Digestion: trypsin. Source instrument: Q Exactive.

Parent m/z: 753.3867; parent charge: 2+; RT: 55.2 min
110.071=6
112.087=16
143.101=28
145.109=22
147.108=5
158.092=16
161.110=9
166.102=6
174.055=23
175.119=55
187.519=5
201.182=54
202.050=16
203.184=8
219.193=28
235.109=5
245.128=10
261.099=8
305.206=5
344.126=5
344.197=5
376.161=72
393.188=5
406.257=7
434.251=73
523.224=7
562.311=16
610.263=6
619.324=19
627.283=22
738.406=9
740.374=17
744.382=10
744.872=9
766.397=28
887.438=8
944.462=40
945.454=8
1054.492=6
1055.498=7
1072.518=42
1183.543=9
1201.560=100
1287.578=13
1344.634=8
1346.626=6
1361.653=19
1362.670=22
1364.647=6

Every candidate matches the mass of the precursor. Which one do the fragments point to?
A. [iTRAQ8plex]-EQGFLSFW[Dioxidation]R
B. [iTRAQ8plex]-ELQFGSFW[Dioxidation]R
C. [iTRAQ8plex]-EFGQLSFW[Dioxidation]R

A
b and y ions matched to peaks: 11 for A, 5 for B and 7 for C.

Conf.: 0.90
Assignments:
| m/z | ion |
|---|---|
| 112.09 | R-NH3 immonium |
| 158.09 | y1-NH3 |
| 175.12 | y1 |
| 235.11 | internal SF |
| 376.16 | y2-NH3 |
| 393.19 | y2 |
| 406.26 | a1 |
| 434.25 | b1 |
| 523.22 | y3-NH3 |
| 562.31 | b2 |
| 610.26 | y4-NH3 |
| 619.32 | b3 |
| 627.28 | y4 |
| 738.41 | a4 |
| 740.37 | y5 |
| 744.38 | parent-H2O 2+ |
| 744.87 | parent-NH3 2+ |
| 766.40 | b4 |
| 887.44 | y6 |
| 944.46 | y7 |
| 1054.49 | y8-H2O |
| 1055.50 | y8-NH3 |
| 1072.52 | y8 |